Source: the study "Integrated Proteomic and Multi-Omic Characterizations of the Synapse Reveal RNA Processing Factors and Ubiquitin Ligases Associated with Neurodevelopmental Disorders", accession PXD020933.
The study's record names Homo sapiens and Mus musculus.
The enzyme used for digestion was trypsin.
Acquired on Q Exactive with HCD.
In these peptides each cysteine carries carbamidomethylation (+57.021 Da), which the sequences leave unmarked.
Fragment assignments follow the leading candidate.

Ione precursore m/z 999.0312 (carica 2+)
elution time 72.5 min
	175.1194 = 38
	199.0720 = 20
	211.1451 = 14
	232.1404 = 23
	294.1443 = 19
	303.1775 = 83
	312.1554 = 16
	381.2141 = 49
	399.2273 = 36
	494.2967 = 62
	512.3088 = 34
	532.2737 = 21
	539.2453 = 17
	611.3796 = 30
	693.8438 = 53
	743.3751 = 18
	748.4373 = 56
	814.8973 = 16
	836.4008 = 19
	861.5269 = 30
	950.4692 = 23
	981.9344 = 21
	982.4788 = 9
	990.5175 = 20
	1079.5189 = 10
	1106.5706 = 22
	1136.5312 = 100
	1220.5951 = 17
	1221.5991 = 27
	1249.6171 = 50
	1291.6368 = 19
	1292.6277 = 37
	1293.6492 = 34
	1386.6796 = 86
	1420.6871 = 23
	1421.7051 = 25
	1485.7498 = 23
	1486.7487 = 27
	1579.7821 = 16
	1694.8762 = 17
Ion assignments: 175.1194 y1 +R; 303.1775 y3 +GA; 950.4692 y9; 1079.5189 y10 +E; 1136.5312 y11 +G; 1249.6171 y12 +L; 1386.6796 y13 +H; 693.8438 y13 2+; 1485.7498 y14 +V; 743.3751 y14 2+; 211.1451 b2 +[Delta:H(2)C(2)]-LA; 399.2273 b4 +ST; 512.3088 b5 +L; 611.3796 b6 +V; 748.4373 b7 +H; 861.5269 b8 +L; 1694.8762 b16; 381.2141 b4-H2O; 494.2967 b5-H2O; 990.5175 parent-NH3 2+; 1486.7487 y14 isotope
Match: [Delta:H(2)C(2)]-LASTLVHLGEYQAAVDGAR
Est. probability: 90%
Mods: an acetaldehyde adduct on the N-terminus
Residues the ladder does not order: L1-A2, S3-T4, Y11-D16, G17-A18